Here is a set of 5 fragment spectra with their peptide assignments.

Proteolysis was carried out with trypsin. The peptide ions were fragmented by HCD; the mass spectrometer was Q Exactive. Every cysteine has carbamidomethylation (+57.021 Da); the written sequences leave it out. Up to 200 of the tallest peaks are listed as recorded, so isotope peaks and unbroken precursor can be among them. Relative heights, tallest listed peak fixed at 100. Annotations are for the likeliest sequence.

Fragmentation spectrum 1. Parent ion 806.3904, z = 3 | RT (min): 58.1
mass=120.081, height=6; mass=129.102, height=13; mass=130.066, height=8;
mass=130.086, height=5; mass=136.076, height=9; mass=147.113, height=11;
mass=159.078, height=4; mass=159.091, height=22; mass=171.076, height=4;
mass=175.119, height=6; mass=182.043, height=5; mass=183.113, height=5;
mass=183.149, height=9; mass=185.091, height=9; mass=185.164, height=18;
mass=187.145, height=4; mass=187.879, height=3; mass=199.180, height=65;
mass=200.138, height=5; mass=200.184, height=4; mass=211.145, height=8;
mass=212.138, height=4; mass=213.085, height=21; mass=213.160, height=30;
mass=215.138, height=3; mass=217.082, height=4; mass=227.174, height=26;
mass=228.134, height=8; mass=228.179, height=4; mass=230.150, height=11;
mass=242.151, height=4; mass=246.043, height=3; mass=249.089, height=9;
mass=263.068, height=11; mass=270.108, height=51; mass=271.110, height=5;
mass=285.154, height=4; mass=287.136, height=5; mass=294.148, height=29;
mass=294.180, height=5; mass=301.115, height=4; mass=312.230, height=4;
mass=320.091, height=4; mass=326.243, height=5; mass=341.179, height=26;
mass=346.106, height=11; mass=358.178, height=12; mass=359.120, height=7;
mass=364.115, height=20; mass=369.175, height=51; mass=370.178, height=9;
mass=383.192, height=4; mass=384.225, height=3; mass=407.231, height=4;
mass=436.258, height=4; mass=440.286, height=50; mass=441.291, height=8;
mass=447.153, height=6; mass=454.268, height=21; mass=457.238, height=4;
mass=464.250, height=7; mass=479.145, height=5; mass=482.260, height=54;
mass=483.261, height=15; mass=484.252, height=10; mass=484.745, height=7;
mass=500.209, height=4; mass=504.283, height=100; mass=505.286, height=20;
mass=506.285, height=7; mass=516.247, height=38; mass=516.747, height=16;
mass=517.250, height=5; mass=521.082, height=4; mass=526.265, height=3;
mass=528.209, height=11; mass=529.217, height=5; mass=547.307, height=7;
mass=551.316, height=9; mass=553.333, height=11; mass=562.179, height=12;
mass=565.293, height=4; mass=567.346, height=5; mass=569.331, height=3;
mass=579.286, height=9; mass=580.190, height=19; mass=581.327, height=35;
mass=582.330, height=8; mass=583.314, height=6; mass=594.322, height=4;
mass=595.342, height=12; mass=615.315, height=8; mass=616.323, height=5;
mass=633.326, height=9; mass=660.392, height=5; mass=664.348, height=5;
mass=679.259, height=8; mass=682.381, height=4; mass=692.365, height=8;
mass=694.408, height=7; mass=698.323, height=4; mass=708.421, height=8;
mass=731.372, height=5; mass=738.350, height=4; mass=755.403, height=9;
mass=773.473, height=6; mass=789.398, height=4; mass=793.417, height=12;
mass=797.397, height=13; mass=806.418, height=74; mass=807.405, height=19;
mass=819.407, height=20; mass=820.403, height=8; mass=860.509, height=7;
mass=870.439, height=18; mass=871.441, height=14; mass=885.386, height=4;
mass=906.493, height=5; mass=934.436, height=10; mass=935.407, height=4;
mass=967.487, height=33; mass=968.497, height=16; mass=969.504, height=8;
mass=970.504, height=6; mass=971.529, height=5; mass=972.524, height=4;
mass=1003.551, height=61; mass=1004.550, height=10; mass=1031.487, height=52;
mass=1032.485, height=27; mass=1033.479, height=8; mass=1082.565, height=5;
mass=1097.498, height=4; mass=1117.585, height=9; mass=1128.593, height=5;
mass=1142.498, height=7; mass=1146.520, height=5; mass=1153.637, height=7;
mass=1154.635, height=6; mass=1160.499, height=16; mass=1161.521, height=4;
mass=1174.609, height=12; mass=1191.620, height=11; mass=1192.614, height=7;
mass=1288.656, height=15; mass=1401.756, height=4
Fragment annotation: y1 +K at 147.11, y2 +M[+15.9949] at 294.15, y3 +I at 407.23, y4 +P at 504.28, y5 +E at 633.33, y6 +W at 819.41, y7 +D at 934.44, y8 +P at 1031.49, y8++ at 516.25, y9 +D at 1146.52, b2 +IQ at 242.15, y1-H2O at 129.10, y1-NH3 at 130.09, y2-CH4SO at 230.15, y4-CH4SO at 440.29, y5-CH4SO at 569.33, y5-H2O at 615.32, y7-CH4SO at 870.44, y8-CH4SO at 967.49, b9-NH3 at 906.49, int PGD at 270.11, int VLV at 312.23, int PIM[+15.9949] at 358.18, int PGDV at 369.18, int PGDVL at 482.26, int WEPI at 526.27, int PDWE at 528.21, int PGDVLV at 581.33, int PDWEPI at 738.35, immonium W at 159.09, int PGD M+1 at 271.11, int PGDV M+1 at 370.18, y4-CH4SO M+1 at 441.29, int PGDVL M+1 at 483.26, y4 M+1 at 505.29, y4 M+2 at 506.29, y8++ M+1 at 516.75, y8++ M+2 at 517.25, int PDWE M+1 at 529.22, int PGDVLV M+1 at 582.33, y5-H2O M+1 at 616.32, y7-CH4SO M+1 at 871.44, y8-CH4SO M+1 at 968.50, y8-CH4SO M+2 at 969.50, y8-CH4SO M+3 at 970.50, y8 M+1 at 1032.49
Match: IQPGDVLVTDMTDPDWEPIM[+15.9949]K with an M+1 precursor
Match confidence: good
Calculated mass: 2415.1338 Da
Residues whose order the peaks leave open: I1-Q2, P3-T12

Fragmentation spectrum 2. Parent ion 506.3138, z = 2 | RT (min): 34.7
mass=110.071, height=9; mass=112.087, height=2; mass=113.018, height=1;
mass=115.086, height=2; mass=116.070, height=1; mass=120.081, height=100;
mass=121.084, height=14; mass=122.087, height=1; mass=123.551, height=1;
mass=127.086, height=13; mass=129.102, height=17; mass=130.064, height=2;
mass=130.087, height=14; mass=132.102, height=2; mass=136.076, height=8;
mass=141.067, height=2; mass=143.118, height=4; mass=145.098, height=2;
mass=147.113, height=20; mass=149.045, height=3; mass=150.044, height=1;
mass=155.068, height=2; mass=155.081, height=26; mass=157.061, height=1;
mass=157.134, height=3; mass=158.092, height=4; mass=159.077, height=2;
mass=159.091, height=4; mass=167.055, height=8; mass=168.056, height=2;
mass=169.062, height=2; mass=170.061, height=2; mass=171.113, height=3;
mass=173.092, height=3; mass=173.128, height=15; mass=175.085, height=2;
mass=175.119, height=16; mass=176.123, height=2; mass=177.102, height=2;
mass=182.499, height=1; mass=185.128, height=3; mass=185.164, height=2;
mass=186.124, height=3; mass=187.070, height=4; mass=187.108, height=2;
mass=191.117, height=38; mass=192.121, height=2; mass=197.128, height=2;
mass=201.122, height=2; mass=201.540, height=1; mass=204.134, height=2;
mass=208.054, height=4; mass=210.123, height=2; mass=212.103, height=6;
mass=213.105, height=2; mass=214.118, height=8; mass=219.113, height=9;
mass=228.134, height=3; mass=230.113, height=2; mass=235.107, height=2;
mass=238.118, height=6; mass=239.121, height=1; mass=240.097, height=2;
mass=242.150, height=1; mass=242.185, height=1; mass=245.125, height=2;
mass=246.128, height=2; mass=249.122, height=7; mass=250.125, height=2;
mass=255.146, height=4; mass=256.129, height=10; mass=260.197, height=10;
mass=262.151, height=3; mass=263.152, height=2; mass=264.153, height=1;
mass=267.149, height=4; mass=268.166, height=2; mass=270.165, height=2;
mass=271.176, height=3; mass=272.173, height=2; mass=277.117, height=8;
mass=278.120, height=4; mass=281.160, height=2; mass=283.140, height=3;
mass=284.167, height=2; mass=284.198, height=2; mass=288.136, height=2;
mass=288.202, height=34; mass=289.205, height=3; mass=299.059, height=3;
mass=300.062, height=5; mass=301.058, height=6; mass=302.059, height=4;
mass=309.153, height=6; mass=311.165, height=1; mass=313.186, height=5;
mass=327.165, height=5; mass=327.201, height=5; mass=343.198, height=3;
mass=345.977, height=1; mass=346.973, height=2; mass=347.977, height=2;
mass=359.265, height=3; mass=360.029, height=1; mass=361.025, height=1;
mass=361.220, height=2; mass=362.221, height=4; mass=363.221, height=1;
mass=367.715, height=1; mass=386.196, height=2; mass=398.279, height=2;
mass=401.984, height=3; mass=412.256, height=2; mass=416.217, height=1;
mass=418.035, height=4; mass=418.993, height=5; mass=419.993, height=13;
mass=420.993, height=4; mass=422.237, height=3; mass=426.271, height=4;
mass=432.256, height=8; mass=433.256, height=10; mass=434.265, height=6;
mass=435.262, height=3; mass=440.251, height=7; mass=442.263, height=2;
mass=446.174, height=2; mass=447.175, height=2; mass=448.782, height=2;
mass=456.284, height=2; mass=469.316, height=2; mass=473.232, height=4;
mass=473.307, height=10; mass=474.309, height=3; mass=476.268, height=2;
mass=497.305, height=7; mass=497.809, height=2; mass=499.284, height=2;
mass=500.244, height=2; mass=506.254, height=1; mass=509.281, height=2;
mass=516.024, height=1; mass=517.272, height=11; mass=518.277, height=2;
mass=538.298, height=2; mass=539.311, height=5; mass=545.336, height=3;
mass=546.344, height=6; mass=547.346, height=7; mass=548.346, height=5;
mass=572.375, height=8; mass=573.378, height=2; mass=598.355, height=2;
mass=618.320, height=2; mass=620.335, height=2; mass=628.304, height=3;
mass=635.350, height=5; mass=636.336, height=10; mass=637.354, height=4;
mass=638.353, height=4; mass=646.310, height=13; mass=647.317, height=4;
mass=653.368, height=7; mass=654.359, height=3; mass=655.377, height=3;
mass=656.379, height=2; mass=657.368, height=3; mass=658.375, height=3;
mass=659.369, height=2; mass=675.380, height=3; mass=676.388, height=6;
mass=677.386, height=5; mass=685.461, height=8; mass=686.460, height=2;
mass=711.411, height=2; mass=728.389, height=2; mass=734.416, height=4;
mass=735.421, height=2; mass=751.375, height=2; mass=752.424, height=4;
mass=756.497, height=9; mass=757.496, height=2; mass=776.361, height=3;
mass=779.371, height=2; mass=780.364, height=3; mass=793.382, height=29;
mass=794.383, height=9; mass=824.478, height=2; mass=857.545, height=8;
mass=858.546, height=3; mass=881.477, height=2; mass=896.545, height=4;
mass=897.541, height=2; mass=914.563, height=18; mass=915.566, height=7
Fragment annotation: y1 +K at 147.11, y2 +I at 260.20, y3 +V at 359.27, y4 +N at 473.31, y5 +V at 572.38, y6 +L at 685.46, y7 +A at 756.50, y8 +T at 857.55, y9 +G at 914.56, b2 +PG at 155.08, b3 +T at 256.13, b4 +A at 327.17, b5 +L at 440.25, b7 +VN at 653.37, b8 +V at 752.42, y1-H2O at 129.10, y1-NH3 at 130.09, y2-H2O at 242.19, y4-NH3 at 456.28, y9-H2O at 896.55, y9-H2O++ at 448.78, b3-H2O at 238.12, b4-H2O at 309.15, b5-H2O at 422.24, b7-H2O at 635.35, b7-NH3 at 636.34, b8-H2O at 734.42, a2 at 127.09, a3 at 228.13, a5 at 412.26, precursor-H2O++ at 497.31, int GTA-H2O at 212.10, int GTA at 230.11, int ALV at 284.20, int VNV at 313.19, int LVN at 327.20, int GTAL at 343.20, int LVNV at 426.27, int GTA-H2O M+1 at 213.11, b3-H2O M+1 at 239.12, y4 M+1 at 474.31, precursor-H2O++ M+1 at 497.81, y5 M+1 at 573.38, y6 M+1 at 686.46, b8-H2O M+1 at 735.42, y7 M+1 at 757.50, y8 M+1 at 858.55, y9-H2O M+1 at 897.54, y9 M+1 at 915.57
Match: PGTALVNVIK
Match confidence: firm
Calculated mass: 1010.6124 Da
Error: +0.6 ppm
Residues whose order the peaks leave open: none

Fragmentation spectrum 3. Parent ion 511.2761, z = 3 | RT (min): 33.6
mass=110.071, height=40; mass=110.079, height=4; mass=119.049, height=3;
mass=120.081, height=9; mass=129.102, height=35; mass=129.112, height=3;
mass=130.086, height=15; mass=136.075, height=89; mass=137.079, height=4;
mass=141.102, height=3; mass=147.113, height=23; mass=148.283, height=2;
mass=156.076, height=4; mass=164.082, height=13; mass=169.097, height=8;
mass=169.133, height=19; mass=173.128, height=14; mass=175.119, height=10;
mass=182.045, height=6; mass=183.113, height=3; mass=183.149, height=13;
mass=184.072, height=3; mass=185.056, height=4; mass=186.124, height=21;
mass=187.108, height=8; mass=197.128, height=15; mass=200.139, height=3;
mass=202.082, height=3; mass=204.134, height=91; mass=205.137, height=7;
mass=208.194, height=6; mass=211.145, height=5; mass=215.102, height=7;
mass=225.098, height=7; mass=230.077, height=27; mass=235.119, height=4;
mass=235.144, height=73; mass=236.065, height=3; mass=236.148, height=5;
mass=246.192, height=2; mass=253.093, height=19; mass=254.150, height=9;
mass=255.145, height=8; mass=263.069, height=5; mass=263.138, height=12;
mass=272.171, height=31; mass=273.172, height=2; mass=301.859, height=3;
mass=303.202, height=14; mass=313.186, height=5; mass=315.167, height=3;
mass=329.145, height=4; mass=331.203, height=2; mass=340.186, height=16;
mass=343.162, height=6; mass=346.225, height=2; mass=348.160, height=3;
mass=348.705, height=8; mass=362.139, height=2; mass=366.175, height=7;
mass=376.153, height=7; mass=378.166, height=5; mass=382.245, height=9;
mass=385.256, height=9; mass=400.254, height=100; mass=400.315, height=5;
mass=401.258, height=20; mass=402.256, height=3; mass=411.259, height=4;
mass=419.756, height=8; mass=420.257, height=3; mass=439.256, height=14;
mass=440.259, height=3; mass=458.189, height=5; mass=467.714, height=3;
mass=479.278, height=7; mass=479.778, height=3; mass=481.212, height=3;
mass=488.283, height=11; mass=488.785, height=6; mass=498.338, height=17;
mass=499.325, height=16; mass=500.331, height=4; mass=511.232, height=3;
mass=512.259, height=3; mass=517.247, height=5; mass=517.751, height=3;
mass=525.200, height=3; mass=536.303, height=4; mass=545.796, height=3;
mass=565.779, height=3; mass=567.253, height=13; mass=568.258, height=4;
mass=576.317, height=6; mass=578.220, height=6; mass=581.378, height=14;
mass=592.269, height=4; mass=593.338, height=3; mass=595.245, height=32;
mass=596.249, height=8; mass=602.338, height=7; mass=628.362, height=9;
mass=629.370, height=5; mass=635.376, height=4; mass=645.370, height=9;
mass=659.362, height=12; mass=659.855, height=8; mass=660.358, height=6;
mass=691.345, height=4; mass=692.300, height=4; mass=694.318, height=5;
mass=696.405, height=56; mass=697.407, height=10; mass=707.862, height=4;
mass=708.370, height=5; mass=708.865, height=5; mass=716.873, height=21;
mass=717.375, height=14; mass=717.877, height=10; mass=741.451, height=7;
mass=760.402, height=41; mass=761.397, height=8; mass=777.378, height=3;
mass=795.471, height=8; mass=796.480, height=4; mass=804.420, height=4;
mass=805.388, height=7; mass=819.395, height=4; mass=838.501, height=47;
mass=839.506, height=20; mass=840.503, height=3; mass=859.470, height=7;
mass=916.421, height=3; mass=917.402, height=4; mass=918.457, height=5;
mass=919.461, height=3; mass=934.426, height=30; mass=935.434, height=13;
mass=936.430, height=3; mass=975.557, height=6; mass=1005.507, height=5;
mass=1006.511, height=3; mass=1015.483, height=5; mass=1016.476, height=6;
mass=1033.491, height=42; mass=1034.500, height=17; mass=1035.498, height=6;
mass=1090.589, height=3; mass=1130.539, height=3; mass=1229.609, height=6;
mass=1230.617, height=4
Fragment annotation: y1 +K at 147.11, y2 +G at 204.13, y3 +V at 303.20, y4 +P at 400.25, y5 +V at 499.33, y6 +E at 628.36, y7 +I at 741.45, y8 +P at 838.50, y8++ at 419.76, y9 +H at 975.56, y9++ at 488.28, y10 +D at 1090.59, y10++ at 545.80, y11++ +L at 602.34, y12++ +N at 659.36, y13++ +N[+0.9840] at 716.87, b2 +VN[+0.9840] at 215.10, b3 +N at 329.15, b6 +LDH at 694.32, b9 +PIE at 1033.49, b9++ at 517.25, b11 +VP at 1229.61, y1-H2O at 129.10, y1-NH3 at 130.09, y2-H2O at 186.12, y4-H2O at 382.25, y9-H2O++ at 479.28, y11-H2O++ at 593.34, y13-H2O++ at 707.86, b9-H2O at 1015.48, a2 at 187.11, int PVG at 254.15, int PIE at 340.19, int N[+0.9840]NL at 343.16, int LDH at 366.18, int PIEV at 439.26, int N[+0.9840]NLD at 458.19, int PIEVP at 536.30, int PIEVPV at 635.38, immonium H at 110.07, y2 M+1 at 205.14, y4 M+1 at 401.26, y8++ M+1 at 420.26, int PIEV M+1 at 440.26, y9-H2O++ M+1 at 479.78, y9++ M+1 at 488.79, y5 M+1 at 500.33, b9++ M+1 at 517.75, y6 M+1 at 629.37, y13++ M+1 at 717.38, y13++ M+2 at 717.88, y8 M+1 at 839.51, y8 M+2 at 840.50, b9 M+1 at 1034.50, b9 M+2 at 1035.50, b11 M+1 at 1230.62
Match: VN[+0.9840]NLDHPIEVPVGK
Match confidence: firm
Calculated mass: 1530.8042 Da
Error: +1.5 ppm
Residues whose order the peaks leave open: none

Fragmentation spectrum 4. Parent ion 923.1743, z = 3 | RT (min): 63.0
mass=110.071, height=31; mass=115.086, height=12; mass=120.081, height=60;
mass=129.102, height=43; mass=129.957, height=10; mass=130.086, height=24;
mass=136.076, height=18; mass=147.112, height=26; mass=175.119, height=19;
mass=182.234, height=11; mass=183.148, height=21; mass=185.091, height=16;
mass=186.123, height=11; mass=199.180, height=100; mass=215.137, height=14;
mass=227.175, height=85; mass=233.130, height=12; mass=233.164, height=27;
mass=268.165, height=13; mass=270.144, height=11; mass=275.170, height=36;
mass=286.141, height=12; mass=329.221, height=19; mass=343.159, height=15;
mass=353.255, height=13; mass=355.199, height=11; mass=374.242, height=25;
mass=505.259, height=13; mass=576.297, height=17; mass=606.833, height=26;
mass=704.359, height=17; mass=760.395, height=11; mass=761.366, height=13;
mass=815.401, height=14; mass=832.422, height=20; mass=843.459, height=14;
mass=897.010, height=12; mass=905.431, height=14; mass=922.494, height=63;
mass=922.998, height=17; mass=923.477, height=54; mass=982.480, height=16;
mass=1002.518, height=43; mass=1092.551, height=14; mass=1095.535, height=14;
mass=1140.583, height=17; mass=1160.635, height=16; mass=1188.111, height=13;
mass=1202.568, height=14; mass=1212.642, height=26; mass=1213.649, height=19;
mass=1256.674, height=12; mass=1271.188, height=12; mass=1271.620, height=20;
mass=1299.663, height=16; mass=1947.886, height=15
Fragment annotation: y1 +K at 147.11, y3 +AG at 275.17, y5 +TE at 505.26, y6 +A at 576.30, y7 +Q at 704.36, y8 +Q at 832.42, y10 +GI at 1002.52, y12 +PL at 1212.64, y12++ at 606.83, y22++ at 1140.58, b2 +IL at 227.18, b3 +F at 374.24, y1-H2O at 129.10, y1-NH3 at 130.09, y2-H2O at 186.12, y23-H2O++ at 1188.11, a2 at 199.18, int SP at 185.09, int PLG at 268.17, int SPLG at 355.20, immonium H at 110.07, immonium F at 120.08, y12 M+1 at 1213.65
Match: ILFLNNAINHGIFSPLGIQQATEAGK with an M+1 precursor
Match confidence: good
Calculated mass: 2765.4864 Da
Residues whose order the peaks leave open: N5-S14, P15-L16, G17-I18, T22-E23, A24-G25

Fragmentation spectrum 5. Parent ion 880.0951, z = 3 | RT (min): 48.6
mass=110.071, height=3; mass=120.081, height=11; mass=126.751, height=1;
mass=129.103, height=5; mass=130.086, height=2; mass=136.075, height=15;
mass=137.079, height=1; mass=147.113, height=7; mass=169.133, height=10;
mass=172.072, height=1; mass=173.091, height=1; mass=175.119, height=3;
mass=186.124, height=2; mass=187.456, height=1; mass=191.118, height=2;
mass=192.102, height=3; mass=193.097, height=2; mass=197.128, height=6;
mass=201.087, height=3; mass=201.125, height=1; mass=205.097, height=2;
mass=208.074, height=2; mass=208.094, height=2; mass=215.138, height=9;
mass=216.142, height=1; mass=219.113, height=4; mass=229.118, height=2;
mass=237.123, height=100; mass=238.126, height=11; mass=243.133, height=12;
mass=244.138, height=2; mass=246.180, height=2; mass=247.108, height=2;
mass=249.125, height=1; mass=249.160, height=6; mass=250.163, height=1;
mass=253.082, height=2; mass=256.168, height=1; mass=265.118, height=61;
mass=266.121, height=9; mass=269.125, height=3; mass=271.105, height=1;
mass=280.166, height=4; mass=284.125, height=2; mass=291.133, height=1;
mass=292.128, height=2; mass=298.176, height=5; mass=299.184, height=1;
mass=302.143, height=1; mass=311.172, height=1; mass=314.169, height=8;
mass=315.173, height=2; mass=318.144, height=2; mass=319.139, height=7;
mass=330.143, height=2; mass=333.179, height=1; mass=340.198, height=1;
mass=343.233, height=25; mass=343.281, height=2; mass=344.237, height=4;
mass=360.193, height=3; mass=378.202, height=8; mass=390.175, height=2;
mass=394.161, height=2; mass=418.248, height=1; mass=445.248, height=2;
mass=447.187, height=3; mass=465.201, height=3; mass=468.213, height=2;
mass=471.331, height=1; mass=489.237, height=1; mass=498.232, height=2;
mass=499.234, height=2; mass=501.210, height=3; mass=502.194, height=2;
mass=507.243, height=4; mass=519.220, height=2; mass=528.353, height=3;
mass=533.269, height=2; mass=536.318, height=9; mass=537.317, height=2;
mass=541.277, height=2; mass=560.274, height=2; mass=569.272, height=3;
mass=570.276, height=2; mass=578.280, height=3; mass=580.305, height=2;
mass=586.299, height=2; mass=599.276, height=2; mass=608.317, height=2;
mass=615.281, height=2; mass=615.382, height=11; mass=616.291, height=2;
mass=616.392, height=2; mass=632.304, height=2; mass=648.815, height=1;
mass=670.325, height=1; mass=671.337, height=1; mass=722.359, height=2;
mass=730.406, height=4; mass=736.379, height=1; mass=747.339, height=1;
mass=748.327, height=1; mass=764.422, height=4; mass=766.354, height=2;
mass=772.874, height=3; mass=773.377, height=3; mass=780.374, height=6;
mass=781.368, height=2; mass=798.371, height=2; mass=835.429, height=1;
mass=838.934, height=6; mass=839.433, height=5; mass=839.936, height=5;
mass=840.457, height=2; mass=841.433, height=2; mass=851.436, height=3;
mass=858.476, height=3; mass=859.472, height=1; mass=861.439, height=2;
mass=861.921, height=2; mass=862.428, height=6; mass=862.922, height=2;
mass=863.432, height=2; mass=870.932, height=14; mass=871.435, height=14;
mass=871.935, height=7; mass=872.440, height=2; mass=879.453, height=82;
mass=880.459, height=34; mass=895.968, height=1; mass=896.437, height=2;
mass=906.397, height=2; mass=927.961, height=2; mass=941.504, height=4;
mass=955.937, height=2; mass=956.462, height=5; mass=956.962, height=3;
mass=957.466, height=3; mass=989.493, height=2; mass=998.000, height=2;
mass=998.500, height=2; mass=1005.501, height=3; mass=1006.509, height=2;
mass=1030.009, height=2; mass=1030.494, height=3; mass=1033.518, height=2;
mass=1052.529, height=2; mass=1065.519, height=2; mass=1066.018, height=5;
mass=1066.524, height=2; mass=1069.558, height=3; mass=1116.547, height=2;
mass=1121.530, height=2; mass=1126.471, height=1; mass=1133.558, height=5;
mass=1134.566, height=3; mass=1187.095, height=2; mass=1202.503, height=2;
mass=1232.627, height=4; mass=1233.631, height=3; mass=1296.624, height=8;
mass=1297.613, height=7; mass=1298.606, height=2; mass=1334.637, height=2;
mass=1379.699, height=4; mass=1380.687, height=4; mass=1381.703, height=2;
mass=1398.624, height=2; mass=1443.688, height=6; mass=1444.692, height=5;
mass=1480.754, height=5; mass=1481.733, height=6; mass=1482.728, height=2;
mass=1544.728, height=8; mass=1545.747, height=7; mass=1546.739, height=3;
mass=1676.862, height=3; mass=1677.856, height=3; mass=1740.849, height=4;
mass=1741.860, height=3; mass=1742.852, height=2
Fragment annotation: y1 +K at 147.11, y2 +V at 246.18, y3 +P at 343.23, y4 +K at 471.33, y5 +G at 528.35, y6 +S at 615.38, y7 +D at 730.41, y8 +Q at 858.48, y9 +M[+15.9949] at 1005.50, y10 +Q at 1133.56, y11 +Y at 1296.62, y11++ at 648.82, y12 +F at 1443.69, y13 +T at 1544.73, y13++ at 772.87, y15 +PV at 1740.85, y15++ at 870.93, y16++ +N at 927.96, y17++ +G at 956.46, y18++ +F at 1030.01, y19++ +A at 1065.52, b2 +TY at 265.12, b3 +I at 378.20, b4 +E at 507.24, b5 +A at 578.28, y1-H2O at 129.10, y1-NH3 at 130.09, y5-NH3++ at 256.17, y6-H2O++ at 299.18, y8-H2O at 840.46, y8-NH3 at 841.43, y9-CH4SO at 941.50, y10-CH4SO at 1069.56, y11-CH4SO at 1232.63, y12-CH4SO at 1379.70, y15-CH4SO at 1676.86, y15-CH4SO++ at 838.93, y15-H2O++ at 861.92, y15-NH3++ at 862.43, y18-CH4SO++ at 998.00, y19-CH4SO++ at 1033.52, y20-NH3++ at 1121.53, b2-H2O at 247.11, b3-H2O at 360.19, b4-H2O at 489.24, b5-H2O at 560.27, a2 at 237.12, int PV-CO at 169.13, int GN at 172.07, int EA-CO at 173.09, int GK at 186.12, int AF-CO at 191.12, int PV at 197.13, int EA at 201.09, int VT at 201.13, int FG at 205.10, int IE-CO at 215.14, int AF at 219.11, int IE at 243.13, int TF at 249.13, int GNP at 269.13, int PVT-H2O at 280.17, int YQ at 292.13, int PVT at 298.18, int NPV at 311.17, int IEA at 314.17, int FGN at 319.14, int AFGN at 390.18, immonium F at 120.08, immonium Y at 136.08, immonium Y M+1 at 137.08, int IE-CO M+1 at 216.14, a2 M+1 at 238.13, int IE M+1 at 244.14, b2 M+1 at 266.12, int IEA M+1 at 315.17, y3 M+1 at 344.24, y6 M+1 at 616.39, y13++ M+1 at 773.38, y15-CH4SO++ M+1 at 839.43, y15-CH4SO++ M+2 at 839.94, y8 M+1 at 859.47, y15-NH3++ M+1 at 862.92, y15-NH3++ M+2 at 863.43, y15++ M+1 at 871.44, y15++ M+2 at 871.94, y15++ M+3 at 872.44, y17++ M+1 at 956.96, y17++ M+2 at 957.47, y18-CH4SO++ M+1 at 998.50, y9 M+1 at 1006.51, y19++ M+1 at 1066.02, y19++ M+2 at 1066.52, y10 M+1 at 1134.57, y11-CH4SO M+1 at 1233.63, y12 M+1 at 1444.69, y15-CH4SO M+1 at 1677.86, y15 M+1 at 1741.86, y15 M+2 at 1742.85
Match: TYIEAFGNPVTFYQM[+15.9949]QDSGKPVK with an M+2 precursor
Match confidence: firm
Calculated mass: 2635.2628 Da
Residues whose order the peaks leave open: T1-Y2, P9-V10